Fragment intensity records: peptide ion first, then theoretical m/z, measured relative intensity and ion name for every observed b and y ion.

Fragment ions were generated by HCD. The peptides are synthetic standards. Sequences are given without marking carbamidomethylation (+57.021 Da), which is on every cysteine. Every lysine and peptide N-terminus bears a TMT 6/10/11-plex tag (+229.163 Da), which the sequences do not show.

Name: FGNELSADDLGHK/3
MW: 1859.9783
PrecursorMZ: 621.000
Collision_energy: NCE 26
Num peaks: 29
257.171 81 y2^2+
285.682 68 y3^2+
342.224 59 y4^2+
376.276 62 y1
377.239 3 b1
399.737 44 y5^2+
434.260 2 b2
457.251 16 y6^2+
492.769 13 y7^2+
513.335 48 y2
536.285 14 y8^2+
548.303 7 b3
570.356 100 y3
592.827 10 y9^2+
677.346 43 b4
683.440 13 y4
742.881 7 y12^2+
743.362 27 b12^2+
790.430 43 b5
798.467 9 y5
877.462 20 b6
913.494 12 y6
948.499 9 b7
984.531 6 y7
1063.526 23 b8
1071.563 10 y8
1178.553 64 b9
1291.637 16 b10
1348.658 27 b11

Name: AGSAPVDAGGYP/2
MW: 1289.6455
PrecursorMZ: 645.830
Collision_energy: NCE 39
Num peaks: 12
116.071 48 y1
279.134 9 y2
301.207 14 b1
358.229 4 b2
445.261 12 b3
516.298 100 b4
613.351 6 b5
712.419 23 b6
827.446 49 b7
898.483 9 b8
955.505 13 b9
1012.526 50 b10

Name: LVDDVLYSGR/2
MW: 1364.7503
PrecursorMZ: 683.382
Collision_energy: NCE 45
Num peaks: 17
175.119 37 y1
232.140 9 y2
319.172 12 y3
343.254 43 b1
442.323 12 b2
482.236 8 y4
557.350 23 b3
595.320 38 y5
672.377 100 b4
694.388 44 y6
771.445 30 b5
809.415 21 y7
884.529 11 b6
924.442 6 y8
1023.511 5 y9
1134.624 3 b8
1191.646 4 b9

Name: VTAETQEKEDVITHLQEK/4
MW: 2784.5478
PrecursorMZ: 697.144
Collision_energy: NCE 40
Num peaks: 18
329.239 13 b1
376.276 57 y1
430.286 9 b2
442.264 6 y5^2+
501.323 20 b3
505.318 28 y2
630.366 19 b4
633.377 45 y3
673.390 8 b8^2+
737.911 7 b9^2+
746.461 34 y4
795.425 100 b10^2+
844.959 36 b11^2+
883.520 8 y5
901.501 17 b12^2+
952.025 8 b13^2+
984.568 7 y6
988.515 7 b7